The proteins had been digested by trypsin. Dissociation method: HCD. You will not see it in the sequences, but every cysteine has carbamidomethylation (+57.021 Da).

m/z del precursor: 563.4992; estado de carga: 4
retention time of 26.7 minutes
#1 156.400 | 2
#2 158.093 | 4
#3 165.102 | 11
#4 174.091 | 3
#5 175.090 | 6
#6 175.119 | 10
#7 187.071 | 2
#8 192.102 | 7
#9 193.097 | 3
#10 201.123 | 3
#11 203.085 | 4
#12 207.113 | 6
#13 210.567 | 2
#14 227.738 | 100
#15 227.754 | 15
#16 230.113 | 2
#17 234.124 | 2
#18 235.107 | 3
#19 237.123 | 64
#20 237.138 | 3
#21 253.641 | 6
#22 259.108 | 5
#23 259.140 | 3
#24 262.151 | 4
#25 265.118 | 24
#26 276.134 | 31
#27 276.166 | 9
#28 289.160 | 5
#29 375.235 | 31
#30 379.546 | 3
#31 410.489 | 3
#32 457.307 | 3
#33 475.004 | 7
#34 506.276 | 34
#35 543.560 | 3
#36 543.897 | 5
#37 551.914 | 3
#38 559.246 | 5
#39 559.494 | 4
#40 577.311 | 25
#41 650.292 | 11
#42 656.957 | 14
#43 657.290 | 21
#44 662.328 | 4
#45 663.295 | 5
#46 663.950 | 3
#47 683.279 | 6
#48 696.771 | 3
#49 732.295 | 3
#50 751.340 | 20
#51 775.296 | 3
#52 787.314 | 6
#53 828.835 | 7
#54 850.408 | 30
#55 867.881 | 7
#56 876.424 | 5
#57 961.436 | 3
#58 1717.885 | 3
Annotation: 175.119 is y1, 276.166 is y2, 375.235 is y3, 506.276 is y4, 253.641 is y4^2+, 577.311 is y5, 289.160 is y5^2+, 850.408 is y8, 265.118 is b2, 787.314 is b15^2+, 158.093 is y1-NH3, 259.140 is y2-NH3, 867.881 is y17-H2O^2+, 828.835 is b16-H2O^2+, 237.123 is a2, 559.246 is prec-NH3^4+, 175.090 is AM-CO internal, 201.123 is VT internal, 203.085 is AM internal, 207.113 is FS-CO internal, 230.113 is GTA internal, 235.107 is FS internal, 559.494 is prec-NH3^4+ 13C
Rank 1: TYFSCTSAHTSTGDGTAMVTR [0.90]
Mods: only the fixed ones | Calculated mass: 2249.9681 Da | Share of listed intensity explained: 48% | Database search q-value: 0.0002 | Order not fixed by the main ion series: T1-Y2, F3-G13, D14-G15